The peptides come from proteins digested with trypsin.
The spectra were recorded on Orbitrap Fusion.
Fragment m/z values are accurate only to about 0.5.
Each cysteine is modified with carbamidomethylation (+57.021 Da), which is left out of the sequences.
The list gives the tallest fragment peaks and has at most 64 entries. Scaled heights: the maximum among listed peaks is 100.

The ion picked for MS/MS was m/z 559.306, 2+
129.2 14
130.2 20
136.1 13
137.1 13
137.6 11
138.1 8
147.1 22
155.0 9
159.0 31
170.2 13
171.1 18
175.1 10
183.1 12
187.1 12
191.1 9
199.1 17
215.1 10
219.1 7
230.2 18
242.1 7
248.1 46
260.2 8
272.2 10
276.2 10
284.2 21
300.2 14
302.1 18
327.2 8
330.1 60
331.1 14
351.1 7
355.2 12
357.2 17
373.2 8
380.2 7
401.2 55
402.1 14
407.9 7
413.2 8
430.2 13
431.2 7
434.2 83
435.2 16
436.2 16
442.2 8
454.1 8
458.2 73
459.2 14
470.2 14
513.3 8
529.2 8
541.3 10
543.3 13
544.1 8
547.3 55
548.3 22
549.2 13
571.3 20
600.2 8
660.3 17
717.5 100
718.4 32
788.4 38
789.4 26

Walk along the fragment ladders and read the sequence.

Converting the precursor at m/z 559.306 (2+) to neutral mass gives 1116.597 Da.

Reading the y ions from the C-terminus, with water plus a proton (19.018) as the start:
y1 147.1: +128.1 = K/Q
y2 248.1: +101.0 = T
y3 434.2: +186.1 = W
y4 547.3: +113.1 = L/I
y5 660.3: +113.0 = L/I
y6 717.5: +57.2 = G
y7 788.4: +70.9 = A
Difference between MH+ and the last y ion: 329.2 = residues not identified by this step

b-ion ladder, read starting at the N-terminus, from a single proton (1.007):
b(n) 183.1: +182.1 = residues not identified by this step
b(n) 330.1: +147.0 = F
b(n) 401.2: +71.1 = A
b(n) 458.2: +57.0 = G
b(n) 571.3: +113.1 = L/I

What the steps support is <gap 182.1>FAGLLWT(K/Q); they leave the rest open. Any L could be I.

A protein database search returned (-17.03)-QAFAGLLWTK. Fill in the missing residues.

182.1 = (-17.03)-QA (calculated 182.069)
Its calculated mass is 1116.597 Da, and the precursor gives 1116.597.

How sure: very strong, 99%
Annotated peaks:
* 147.1 = y1
* 248.1 = y2
* 434.2 = y3
* 547.3 = y4
* 660.3 = y5
* 717.5 = y6
* 788.4 = y7
* 183.1 = b2
* 330.1 = b3
* 401.2 = b4
* 458.2 = b5
* 571.3 = b6
* 230.2 = y2-H2O
* 529.2 = y4-H2O
* 155.0 = a2
* 302.1 = a3
* 373.2 = a4
* 159.0 = Imm-W
* 402.1 = b4 M+1
* 435.2 = y3 M+1
* 459.2 = b5 M+1
* 548.3 = y4 M+1
* 718.4 = y6 M+1